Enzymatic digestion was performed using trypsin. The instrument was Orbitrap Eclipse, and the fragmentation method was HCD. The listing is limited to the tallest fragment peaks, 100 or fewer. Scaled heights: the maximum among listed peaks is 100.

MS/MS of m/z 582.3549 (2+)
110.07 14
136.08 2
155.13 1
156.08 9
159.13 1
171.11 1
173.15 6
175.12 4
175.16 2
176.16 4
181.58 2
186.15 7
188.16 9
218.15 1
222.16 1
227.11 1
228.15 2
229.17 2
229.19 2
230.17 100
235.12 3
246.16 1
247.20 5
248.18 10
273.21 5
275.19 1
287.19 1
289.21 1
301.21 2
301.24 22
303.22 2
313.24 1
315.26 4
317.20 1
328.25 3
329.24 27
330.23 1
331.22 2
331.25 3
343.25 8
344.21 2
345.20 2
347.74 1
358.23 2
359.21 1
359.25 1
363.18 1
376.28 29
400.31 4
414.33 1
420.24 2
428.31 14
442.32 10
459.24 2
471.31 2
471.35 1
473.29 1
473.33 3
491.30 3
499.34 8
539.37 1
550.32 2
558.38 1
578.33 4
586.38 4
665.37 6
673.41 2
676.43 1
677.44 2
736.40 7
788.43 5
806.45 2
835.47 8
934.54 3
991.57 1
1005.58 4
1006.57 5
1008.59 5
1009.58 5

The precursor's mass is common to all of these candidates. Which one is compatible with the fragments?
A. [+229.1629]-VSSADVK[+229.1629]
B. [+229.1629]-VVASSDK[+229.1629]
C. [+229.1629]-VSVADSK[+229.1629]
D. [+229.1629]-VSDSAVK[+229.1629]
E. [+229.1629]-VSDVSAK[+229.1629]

B: [+229.1629]-VVASSDK[+229.1629]. b and y ion matches: 4 for A, 12 for B, 6 for C, 4 for D and 4 for E.

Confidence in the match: 0.99
What each peak is: cleaved tag = 230.17, y1 = 376.28, b1 = 329.24, a1 = 301.24, b2 = 428.31, y6 = 835.47, b3 = 499.34, y5 = 736.40, y4 = 665.37, b6 = 788.43, b4 = 586.38, y3 = 578.33, a2 = 400.31, y2 = 491.30, b5 = 673.41, y1-NH3 = 359.25, a3 = 471.35, a4 = 558.38, y2-H2O = 473.29